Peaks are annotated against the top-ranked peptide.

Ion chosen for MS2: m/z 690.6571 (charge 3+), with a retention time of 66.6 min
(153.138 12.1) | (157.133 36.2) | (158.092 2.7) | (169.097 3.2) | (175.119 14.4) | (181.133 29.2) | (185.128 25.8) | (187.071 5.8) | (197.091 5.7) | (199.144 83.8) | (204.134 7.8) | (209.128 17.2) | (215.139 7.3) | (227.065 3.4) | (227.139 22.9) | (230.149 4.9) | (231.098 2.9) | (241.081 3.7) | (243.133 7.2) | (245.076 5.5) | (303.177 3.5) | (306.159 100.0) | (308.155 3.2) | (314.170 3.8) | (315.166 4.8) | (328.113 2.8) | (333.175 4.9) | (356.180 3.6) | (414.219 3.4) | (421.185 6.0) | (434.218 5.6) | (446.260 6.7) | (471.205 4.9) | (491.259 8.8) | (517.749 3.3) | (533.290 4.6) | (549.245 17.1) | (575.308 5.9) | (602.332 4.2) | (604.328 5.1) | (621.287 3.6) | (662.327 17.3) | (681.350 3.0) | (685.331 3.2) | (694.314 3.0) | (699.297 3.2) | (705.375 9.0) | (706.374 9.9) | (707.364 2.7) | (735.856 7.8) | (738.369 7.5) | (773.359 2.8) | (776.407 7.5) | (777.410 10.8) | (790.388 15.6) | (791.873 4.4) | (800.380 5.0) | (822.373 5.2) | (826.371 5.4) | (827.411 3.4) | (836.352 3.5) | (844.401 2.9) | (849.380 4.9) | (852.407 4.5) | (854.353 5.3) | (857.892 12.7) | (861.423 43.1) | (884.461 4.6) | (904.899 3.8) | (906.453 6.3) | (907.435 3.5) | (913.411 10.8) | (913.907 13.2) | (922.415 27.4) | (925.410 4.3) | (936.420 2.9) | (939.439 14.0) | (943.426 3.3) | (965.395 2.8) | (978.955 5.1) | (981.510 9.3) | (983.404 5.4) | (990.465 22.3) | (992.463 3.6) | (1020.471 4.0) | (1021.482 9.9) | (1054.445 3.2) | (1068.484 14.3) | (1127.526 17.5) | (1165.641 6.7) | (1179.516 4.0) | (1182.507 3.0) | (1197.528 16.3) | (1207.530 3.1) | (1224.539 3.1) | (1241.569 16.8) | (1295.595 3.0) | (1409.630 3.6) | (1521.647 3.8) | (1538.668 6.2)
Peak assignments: 175.119 is y1 +R | 306.159 is y2 +M | 421.185 is y3 +D | 549.245 is y4 +Q | 662.327 is y5 +I | 790.388 is y6 +Q | 861.423 is y7 +A | 990.465 is y8 +E | 1127.526 is y9 +H | 1241.569 is y10 +N | 621.287 is y10 2+ | 685.331 is y11 2+ +K | 735.856 is y12 2+ +T | 800.380 is y13 2+ +E | 857.892 is y14 2+ +D | 922.415 is y15 2+ +E | 978.955 is y16 2+ +L | 227.139 is b2 +[Acetyl]-AL | 356.180 is b3 +E | 471.205 is b4 +D | 943.426 is b8 | 158.092 is y1-NH3 | 773.359 is y6-NH3 | 844.401 is y7-NH3 | 1224.539 is y10-NH3 | 791.873 is y13-NH3 2+ | 849.380 is y14-NH3 2+ | 913.411 is y15-H2O 2+ | 913.907 is y15-NH3 2+ | 209.128 is b2-H2O | 199.144 is a2 | 215.139 is internal LE-CO | 227.065 is internal ED-H2O | 230.149 is internal TK | 231.098 is internal ET | 243.133 is internal LE | 245.076 is internal ED
Candidate peptides:
- [Acetyl]-ALEDETKNHEAQIQDMR, probability 90%
Chemical formula: C84H136N26O33S; Error: +0.5 ppm; Bond coverage: 16 of 16; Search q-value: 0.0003; Protein: Myosin-10 (Myh10, Q61879); Position in protein: 1182-1198

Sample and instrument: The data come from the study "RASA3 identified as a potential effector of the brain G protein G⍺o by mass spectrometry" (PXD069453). Taxon: Mus musculus. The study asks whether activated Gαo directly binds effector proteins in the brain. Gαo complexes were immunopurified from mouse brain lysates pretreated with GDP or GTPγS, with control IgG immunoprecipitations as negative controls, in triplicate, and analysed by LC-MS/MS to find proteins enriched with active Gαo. Sample details: material: whole brain lysate immunoprecipitate; treatment: anti-Gαo IP, GTPγS; dose: 100 µM nucleotide; extract: gel plug in-gel tryptic digest. Proteolytic enzyme: trypsin. Recorded with HCD fragmentation (instrument: Q Exactive Plus).